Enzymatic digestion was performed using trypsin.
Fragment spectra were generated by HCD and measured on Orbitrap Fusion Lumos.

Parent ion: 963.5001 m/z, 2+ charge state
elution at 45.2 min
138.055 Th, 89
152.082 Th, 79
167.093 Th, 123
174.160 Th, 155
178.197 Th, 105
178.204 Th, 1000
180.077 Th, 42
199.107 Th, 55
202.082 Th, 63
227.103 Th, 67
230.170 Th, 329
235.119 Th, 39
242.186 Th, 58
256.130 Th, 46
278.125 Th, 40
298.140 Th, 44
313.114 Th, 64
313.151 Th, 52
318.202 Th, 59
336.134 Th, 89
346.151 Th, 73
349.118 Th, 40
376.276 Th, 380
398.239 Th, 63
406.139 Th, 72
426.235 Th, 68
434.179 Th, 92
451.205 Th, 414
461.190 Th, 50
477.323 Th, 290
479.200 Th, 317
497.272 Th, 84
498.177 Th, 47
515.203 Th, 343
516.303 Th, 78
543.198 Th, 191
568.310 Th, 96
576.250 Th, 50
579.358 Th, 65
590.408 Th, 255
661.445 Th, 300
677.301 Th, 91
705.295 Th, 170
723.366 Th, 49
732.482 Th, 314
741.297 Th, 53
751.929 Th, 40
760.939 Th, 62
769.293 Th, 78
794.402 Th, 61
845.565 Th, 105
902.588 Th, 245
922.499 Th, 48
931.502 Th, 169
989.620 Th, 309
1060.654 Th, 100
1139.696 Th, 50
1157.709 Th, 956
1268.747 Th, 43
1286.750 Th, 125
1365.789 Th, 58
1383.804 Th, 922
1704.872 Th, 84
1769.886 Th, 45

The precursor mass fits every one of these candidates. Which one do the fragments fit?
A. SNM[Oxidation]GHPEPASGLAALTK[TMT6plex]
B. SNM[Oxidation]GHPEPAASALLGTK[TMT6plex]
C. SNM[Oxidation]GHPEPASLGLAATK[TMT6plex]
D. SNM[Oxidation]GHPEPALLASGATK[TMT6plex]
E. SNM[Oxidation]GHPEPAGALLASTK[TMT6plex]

Answer: A
Ion matches (b and y): 19 for A, 14 for B, 16 for C, 14 for D and 14 for E.

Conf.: confident
Assignments: 199.107: internal PE-CO, 202.082: b2, 227.103: internal PE, 230.170: tag ion, 235.119: internal HP, 256.130: internal PAS, 298.140: internal EPA, 313.151: internal PASG, 349.118: b3, 376.276: y1, 406.139: b4, 426.235: internal PASGL, 477.323: y2, 479.200: b5-CH4SO, 497.272: internal PASGLA, 515.203: a5, 543.198: b5, 576.250: b6-CH4SO, 579.358: y10++, 590.408: y3, 661.445: y4, 705.295: b7-CH4SO, 732.482: y5, 741.297: a7, 751.929: y13-H2O++, 760.939: y13++, 769.293: b7, 845.565: y6, 902.588: y7, 931.502: parent-CH4SO++, 989.620: y8, 1060.654: y9, 1139.696: y10-H2O, 1157.709: y10, 1268.747: y11-H2O, 1286.750: y11, 1365.789: y12-H2O, 1383.804: y12